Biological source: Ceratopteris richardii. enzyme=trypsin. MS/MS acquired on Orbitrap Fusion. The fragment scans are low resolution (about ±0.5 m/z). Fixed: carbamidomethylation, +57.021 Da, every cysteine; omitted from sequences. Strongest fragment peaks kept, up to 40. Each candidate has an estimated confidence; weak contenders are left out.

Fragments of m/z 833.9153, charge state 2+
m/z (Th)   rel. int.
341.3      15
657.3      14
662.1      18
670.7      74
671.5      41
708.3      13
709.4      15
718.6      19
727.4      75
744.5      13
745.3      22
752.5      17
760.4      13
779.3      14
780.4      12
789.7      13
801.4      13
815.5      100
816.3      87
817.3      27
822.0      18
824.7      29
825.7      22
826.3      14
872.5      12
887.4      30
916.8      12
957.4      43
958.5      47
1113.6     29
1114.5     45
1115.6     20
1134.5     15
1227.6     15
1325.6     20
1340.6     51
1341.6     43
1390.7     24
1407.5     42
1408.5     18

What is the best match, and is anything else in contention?
VNLPNGDMVGHTGDIK (prob. 0.99)

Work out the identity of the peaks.
727.4 → y7
826.3 → y8
957.4 → y9
1340.6 → y13
1134.5 → b11
1407.5 → b14
709.4 → y7-H2O
718.6 → y14-H2O++
1390.7 → b14-NH3
670.7 → y13++ or y6
1341.6 → y13 isotope
1408.5 → b14 isotope

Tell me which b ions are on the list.
b11 and b14.

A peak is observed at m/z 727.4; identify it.
mz=727.4; ion=y7; description=the last 7 residues (GHTGDIK), charge 1+

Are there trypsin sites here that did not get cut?
No.